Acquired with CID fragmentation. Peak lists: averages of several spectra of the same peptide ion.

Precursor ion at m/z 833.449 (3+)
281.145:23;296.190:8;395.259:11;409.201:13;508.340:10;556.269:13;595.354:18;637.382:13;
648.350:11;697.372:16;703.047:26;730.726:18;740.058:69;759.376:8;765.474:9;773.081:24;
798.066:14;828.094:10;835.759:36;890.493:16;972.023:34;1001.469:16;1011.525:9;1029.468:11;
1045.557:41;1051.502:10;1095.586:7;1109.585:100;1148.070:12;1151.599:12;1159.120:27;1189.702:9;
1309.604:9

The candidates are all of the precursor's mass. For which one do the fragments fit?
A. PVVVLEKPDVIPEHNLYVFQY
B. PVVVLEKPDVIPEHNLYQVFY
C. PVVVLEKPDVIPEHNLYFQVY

C: PVVVLEKPDVIPEHNLYFQVY.

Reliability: secure
Fragment annotation:
ion	m/z
y2	281.145
b3	296.190
b4	395.259
y3	409.201
b5	508.340
y4	556.269
b11++	595.354
b6	637.382
b7	765.474
b16++	890.493
b17++	972.023
b18++	1045.557
b19++	1109.585
y19++	1151.599
b20++	1159.120
b11	1189.702
y10	1309.604